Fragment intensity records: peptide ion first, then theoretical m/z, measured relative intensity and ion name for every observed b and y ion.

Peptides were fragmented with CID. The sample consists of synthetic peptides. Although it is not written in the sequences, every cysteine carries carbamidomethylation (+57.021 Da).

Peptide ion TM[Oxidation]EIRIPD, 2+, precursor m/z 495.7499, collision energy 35
742.409; 100 <y6> / 760.402; 94 <b6> / 231.098; 69 <y2> /
249.090; 30 <b2> / 613.367; 26 <y5> / 429.231; 19 <b7^2> /
445.226; 15 <y7^2> / 378.133; 14 <b3> / 647.318; 12 <b5> /
344.182; 10 <y3> / 380.705; 9 <b6^2> / 500.283; 5 <y4> /
324.163; 3 <b5^2> / 371.708; 2 <y6^2> / 889.445; 2 <y7> /
857.455; 1 <b7> / 307.187; 1 <y5^2> / 491.217; 1 <b4>

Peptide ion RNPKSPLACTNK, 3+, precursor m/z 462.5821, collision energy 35
496.299; 100 <b4> / 402.208; 90 <y7^2> / 593.271; 56 <y5> /
445.724; 38 <y8^2> / 803.408; 31 <y7> / 583.331; 30 <b5> /
620.317; 21 <b11^2> / 706.355; 19 <y6> / 292.169; 16 <b5^2> /
522.234; 16 <y4> / 397.238; 15 <b7^2> / 271.151; 14 <b2> /
890.440; 11 <y8> / 432.756; 7 <b8^2> / 340.696; 6 <b6^2> /
248.653; 5 <b4^2> / 563.295; 4 <b10^2> / 353.681; 4 <y6^2> /
362.203; 4 <y3> / 512.771; 3 <b9^2> / 368.204; 3 <b3> /
558.298; 3 <y10^2> / 297.139; 2 <y5^2> / 261.156; 2 <y2> /
147.113; 1 <y1> / 615.319; 1 <y11^2> / 793.468; 1 <b7> /
509.771; 1 <y9^2> / 864.505; 1 <b8> / 680.384; 1 <b6> /
1115.588; 1 <y10> / 136.079; 1 <b2^2> / 1024.536; 1 <b9> /
131.081; 1 <y2^2> / 1018.535; 1 <y9>

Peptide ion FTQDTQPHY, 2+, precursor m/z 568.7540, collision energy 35
478.217; 100 <b8^2> / 955.427; 14 <b8> / 416.193; 11 <y3> /
444.696; 9 <y7^2> / 888.385; 9 <y7> / 760.326; 8 <y6> /
495.220; 7 <y8^2> / 182.081; 5 <y1> / 645.299; 5 <y5> /
721.315; 4 <b6> / 249.123; 3 <b2> / 492.209; 3 <b4> /
544.251; 3 <y4> / 593.257; 2 <b5> / 377.182; 2 <b3> /
989.432; 1 <y8> / 319.140; 1 <y2> / 818.368; 1 <b7> /
323.153; 1 <y5^2> / 380.667; 1 <y6^2>

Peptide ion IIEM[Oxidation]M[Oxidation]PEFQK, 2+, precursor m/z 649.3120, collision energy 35
1071.448; 100 <y8> / 536.228; 65 <y8^2> / 422.240; 42 <y3> /
942.406; 39 <y7> / 795.371; 36 <y6> / 592.770; 35 <y9^2> /
227.175; 20 <b2> / 1151.511; 19 <b9> / 876.384; 17 <b7> /
503.253; 15 <b4> / 1023.453; 15 <b8> / 275.171; 11 <y2> /
356.218; 8 <b3> / 471.707; 6 <y7^2> / 551.282; 6 <y4> /
398.189; 4 <y6^2> / 1184.533; 3 <y9> / 747.342; 1 <b6> /
324.671; 1 <y5^2>

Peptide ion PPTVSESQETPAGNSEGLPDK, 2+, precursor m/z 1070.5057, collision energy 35
1084.527; 100 <y11> / 1056.484; 60 <b10> / 1185.575; 56 <y12> /
359.193; 49 <y3> / 955.437; 45 <b9> / 1781.819; 42 <b18> /
916.437; 32 <y9> / 1529.708; 30 <y15> / 826.394; 27 <b8> /
529.298; 26 <y5> / 745.373; 25 <y7> / 1745.782; 25 <y17> /
1314.617; 20 <y13> / 611.304; 19 <b6> / 698.336; 16 <b7> /
1611.713; 16 <b16> / 482.261; 14 <b5> / 1395.639; 14 <b14> /
1224.574; 11 <b12> / 1658.750; 11 <y16> / 658.341; 10 <y6> /
395.229; 7 <b4> / 472.277; 6 <y4> / 1993.899; 6 <b20> /
859.416; 5 <y8> / 593.291; 5 <y12^2> / 987.474; 5 <y10> /
1844.851; 5 <y18> / 1668.735; 4 <b17> / 1482.671; 4 <b15> /
1153.537; 3 <b11> / 973.453; 3 <y19^2> / 1442.676; 3 <y14> /
542.767; 1 <y11^2> / 721.842; 1 <y14^2> / 494.241; 1 <y10^2> /
1281.596; 1 <b13>

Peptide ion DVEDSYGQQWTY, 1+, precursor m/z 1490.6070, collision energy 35
1208.485; 100 <b10> / 1309.533; 84 <b11> / 1022.406; 52 <b9> /
894.348; 17 <b8> / 945.410; 11 <y7> / 1276.512; 10 <y10> /
1032.442; 10 <y8> / 782.347; 10 <y6> / 1147.469; 9 <y9> /
709.268; 7 <b6> / 597.267; 5 <y4> / 766.289; 3 <b7> /
546.204; 3 <b5> / 725.325; 3 <y5> / 459.172; 1 <b4> /
1375.580; 1 <y11> / 469.208; 1 <y3>

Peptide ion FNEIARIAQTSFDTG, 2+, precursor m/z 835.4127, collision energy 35
797.897; 100 <b14^2> / 1043.563; 88 <b9> / 915.505; 65 <b8> /
1144.611; 56 <b10> / 755.321; 42 <y7> / 747.373; 38 <b13^2> /
826.358; 37 <y8> / 627.262; 31 <y6> / 1231.643; 29 <b11> /
731.383; 22 <b6> / 844.468; 22 <b7> / 1378.711; 16 <b12> /
1166.580; 14 <y11> / 526.214; 14 <y5> / 1095.543; 11 <y10> /
616.325; 7 <b11^2> / 504.245; 7 <b4> / 439.182; 7 <y4> /
939.442; 5 <y9> / 575.282; 5 <b5> / 572.809; 5 <b10^2> /
1279.664; 4 <y12> / 391.161; 4 <b3> / 1493.738; 3 <b13> /
292.114; 2 <y3> / 548.275; 2 <y10^2> / 262.119; 2 <b2> /
458.256; 2 <b8^2> / 640.336; 1 <y12^2> / 522.285; 1 <b9^2> /
1408.707; 1 <y13> / 1594.786; 1 <b14>

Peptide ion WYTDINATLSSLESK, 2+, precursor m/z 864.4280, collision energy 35
1049.547; 100 <y10> / 1378.706; 80 <y13> / 650.336; 44 <y6> /
935.504; 35 <y9> / 763.420; 27 <y7> / 1277.658; 26 <y12> /
1162.631; 21 <y11> / 679.309; 21 <b5> / 563.304; 16 <y5> /
350.150; 11 <b2> / 566.225; 10 <b4> / 1078.520; 9 <b9> /
451.198; 8 <b3> / 793.352; 7 <b6> / 1494.711; 6 <b13> /
476.271; 6 <y4> / 771.388; 5 <y14^2> / 1165.552; 5 <b10> /
965.436; 5 <b8> / 689.857; 5 <y13^2> / 363.187; 5 <y3> /
1541.769; 4 <y14> / 1365.668; 3 <b12> / 1252.584; 2 <b11> /
1581.743; 2 <b14> / 432.737; 1 <y8^2> / 382.213; 1 <y7^2> /
468.256; 1 <y9^2> / 639.333; 1 <y12^2> / 525.277; 1 <y10^2> /
864.389; 1 <b7> / 864.467; 1 <y8>

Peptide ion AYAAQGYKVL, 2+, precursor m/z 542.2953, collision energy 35
476.748; 100 <b9^2> / 952.489; 79 <b9> / 853.420; 75 <b8> /
427.214; 39 <b8^2> / 579.350; 37 <y5> / 725.325; 32 <b7> /
849.483; 30 <y8> / 505.241; 26 <b5> / 231.170; 25 <y2> /
359.265; 25 <y3> / 707.409; 23 <y6> / 306.145; 21 <b3> /
778.446; 21 <y7> / 235.108; 16 <b2> / 377.182; 15 <b4> /
425.245; 7 <y8^2> / 522.329; 5 <y4> / 506.777; 5 <y9^2> /
562.262; 4 <b6> / 354.208; 2 <y6^2> / 389.727; 1 <y7^2> /
1012.546; 1 <y9>

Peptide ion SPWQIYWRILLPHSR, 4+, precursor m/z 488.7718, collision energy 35
589.998; 100 <y13^3> / 727.425; 52 <y11^2> / 496.263; 38 <y4> /
496.312; 38 <y8^2> / 670.883; 32 <y10^2> / 447.591; 27 <y10^3> /
248.635; 24 <y4^2> / 399.210; 19 <y3> / 622.349; 16 <y14^3> /
527.972; 15 <y12^3> / 728.909; 14 <b11^2> / 393.237; 13 <y9^3> /
791.454; 12 <y12^2> / 672.367; 11 <b10^2> / 609.347; 10 <y5> /
589.351; 9 <y9^2> / 262.151; 9 <y2> / 615.825; 8 <b9^2> /
371.171; 8 <b3> / 185.092; 7 <b2> / 559.283; 5 <b8^2> /
564.312; 5 <b13^3> / 612.314; 4 <b5> / 418.261; 3 <y7^2> /
175.119; 3 <y1> / 499.230; 3 <b4> / 200.109; 2 <y3^2> /
593.323; 2 <b14^3> / 775.377; 2 <b6> / 305.177; 2 <y5^2> /
722.431; 2 <y6> / 331.210; 2 <y8^3> / 203.787; 1 <y5^3> /
777.435; 1 <b12^2> / 279.176; 1 <y7^3> / 241.482; 1 <y6^3> /
884.494; 1 <y13^2> / 835.515; 1 <y7> / 1230.642; 1 <b9> /
1117.558; 1 <b8> / 1343.726; 1 <b10>

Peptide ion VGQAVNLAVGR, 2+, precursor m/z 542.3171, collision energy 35
629.373; 100 <y6> / 455.261; 65 <b5> / 728.441; 64 <y7> /
799.478; 60 <y8> / 402.246; 58 <y4> / 232.140; 49 <y2> /
331.209; 48 <y3> / 852.494; 36 <b9> / 356.193; 30 <b4> /
285.156; 26 <b3> / 753.425; 25 <b8> / 464.272; 23 <y9^2> /
515.330; 22 <y5> / 682.388; 18 <b7> / 569.304; 8 <b6> /
492.783; 7 <y10^2> / 984.559; 5 <y10> / 175.119; 4 <y1> /
909.515; 4 <b10> / 927.537; 3 <y9> / 157.097; 1 <b2> /
258.169; 1 <y5^2> / 364.724; 1 <y7^2> / 400.243; 1 <y8^2> /
315.190; 1 <y6^2>